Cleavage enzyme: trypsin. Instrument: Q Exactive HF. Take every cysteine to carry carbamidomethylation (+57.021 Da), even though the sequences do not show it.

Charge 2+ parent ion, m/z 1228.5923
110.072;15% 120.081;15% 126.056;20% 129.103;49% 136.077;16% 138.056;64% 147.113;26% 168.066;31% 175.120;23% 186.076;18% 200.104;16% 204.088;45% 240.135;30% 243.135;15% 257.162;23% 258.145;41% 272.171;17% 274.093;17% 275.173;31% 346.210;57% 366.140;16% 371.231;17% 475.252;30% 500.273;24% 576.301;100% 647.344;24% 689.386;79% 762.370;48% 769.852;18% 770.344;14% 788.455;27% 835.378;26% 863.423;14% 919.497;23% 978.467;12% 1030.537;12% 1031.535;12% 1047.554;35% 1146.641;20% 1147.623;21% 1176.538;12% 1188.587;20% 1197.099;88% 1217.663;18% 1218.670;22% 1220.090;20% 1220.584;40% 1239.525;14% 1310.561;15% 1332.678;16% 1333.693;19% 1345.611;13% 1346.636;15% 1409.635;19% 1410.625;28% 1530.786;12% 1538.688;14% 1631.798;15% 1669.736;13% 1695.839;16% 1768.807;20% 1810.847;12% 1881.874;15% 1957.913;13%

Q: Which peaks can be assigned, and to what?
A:
y1	147.113
y2	275.173
y3	346.210
y4	475.252
y5	576.301
y6	689.386
y7	788.455
y8	919.497
y9	1047.554
y11	1217.663
y12	1332.678
b2	258.145
b3	371.231
b4	500.273
b5	647.344
b6	762.370
b7	863.423
b10	1239.525
b11	1310.561
b12	1409.635
y1-H2O	129.103
y2-H2O	257.162
y9-NH3	1030.537
b2-H2O	240.135
parent-NH3++	1220.090
internal-AQ	200.104
internal-EL	243.135
Imm-F	120.081
y9-NH3 isotope	1031.535
y11 isotope	1218.670
parent-NH3++ isotope	1220.584
y12 isotope	1333.693

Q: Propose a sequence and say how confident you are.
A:
  KELEFDTNM[+15.9949]DAVQMVITEAQK [confident]

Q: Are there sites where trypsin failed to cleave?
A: 1 (after K1).

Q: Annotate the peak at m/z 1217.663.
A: The ion at m/z 1217.663 is y11, corresponding to the last 11 residues (AVQMVITEAQK), charge 1+.

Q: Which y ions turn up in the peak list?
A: y1, y2, y3, y4, y5, y6, y7, y8, y9, y11 and y12.